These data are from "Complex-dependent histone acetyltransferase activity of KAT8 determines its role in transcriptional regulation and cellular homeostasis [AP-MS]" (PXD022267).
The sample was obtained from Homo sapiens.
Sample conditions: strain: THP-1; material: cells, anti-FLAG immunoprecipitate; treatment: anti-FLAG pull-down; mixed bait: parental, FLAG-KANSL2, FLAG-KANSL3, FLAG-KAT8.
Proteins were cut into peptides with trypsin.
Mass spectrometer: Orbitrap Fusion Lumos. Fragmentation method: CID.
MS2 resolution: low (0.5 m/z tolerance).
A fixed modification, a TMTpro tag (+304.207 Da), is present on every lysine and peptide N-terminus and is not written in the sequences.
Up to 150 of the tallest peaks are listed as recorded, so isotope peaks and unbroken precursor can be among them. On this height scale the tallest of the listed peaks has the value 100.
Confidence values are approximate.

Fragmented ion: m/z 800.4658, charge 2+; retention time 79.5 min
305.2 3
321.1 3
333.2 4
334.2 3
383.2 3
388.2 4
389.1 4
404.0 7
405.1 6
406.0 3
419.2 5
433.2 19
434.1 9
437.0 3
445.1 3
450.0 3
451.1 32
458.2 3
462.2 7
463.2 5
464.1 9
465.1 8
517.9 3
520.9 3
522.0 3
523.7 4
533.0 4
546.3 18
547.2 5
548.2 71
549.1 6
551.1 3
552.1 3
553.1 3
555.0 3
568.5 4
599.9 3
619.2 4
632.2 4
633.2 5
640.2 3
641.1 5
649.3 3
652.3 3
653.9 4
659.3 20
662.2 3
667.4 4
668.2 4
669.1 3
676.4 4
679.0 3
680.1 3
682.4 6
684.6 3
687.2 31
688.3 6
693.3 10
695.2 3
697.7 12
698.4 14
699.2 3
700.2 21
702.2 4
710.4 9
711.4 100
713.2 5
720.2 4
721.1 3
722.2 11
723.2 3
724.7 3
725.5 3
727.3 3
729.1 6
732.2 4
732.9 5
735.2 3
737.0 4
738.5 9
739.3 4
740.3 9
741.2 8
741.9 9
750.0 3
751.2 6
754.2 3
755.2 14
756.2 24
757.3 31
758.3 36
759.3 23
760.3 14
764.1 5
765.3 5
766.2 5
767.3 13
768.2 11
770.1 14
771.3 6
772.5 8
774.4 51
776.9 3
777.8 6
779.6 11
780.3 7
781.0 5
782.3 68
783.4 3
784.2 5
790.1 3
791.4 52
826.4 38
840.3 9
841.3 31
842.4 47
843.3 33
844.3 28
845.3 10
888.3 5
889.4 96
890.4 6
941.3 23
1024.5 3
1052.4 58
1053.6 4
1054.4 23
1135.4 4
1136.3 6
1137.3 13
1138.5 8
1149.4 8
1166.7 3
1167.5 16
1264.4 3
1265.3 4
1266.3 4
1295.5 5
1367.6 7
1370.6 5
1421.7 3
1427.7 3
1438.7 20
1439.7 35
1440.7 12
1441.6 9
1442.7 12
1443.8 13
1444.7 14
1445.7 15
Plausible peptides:
  QLLDDYPK	very high, 99%
Precursor mass error: +0.3 ppm | Matched intensity: 41%
Labelled peaks:
* 433.2 = b1
* 451.1 = y1
* 546.3 = b2
* 547.2 = b2 13C
* 548.2 = y2
* 549.1 = y2 13C
* 659.3 = b3
* 693.3 = y3-H2O
* 711.4 = y3
* 756.2 = b4-H2O
* 757.3 = b4-NH3
* 774.4 = b4
* 791.4 = parent-H2O^2+
* 826.4 = y4
* 889.4 = b5
* 890.4 = b5 13C
* 941.3 = y5
* 1052.4 = b6
* 1053.6 = b6 13C
* 1054.4 = y6
* 1149.4 = b7
* 1167.5 = y7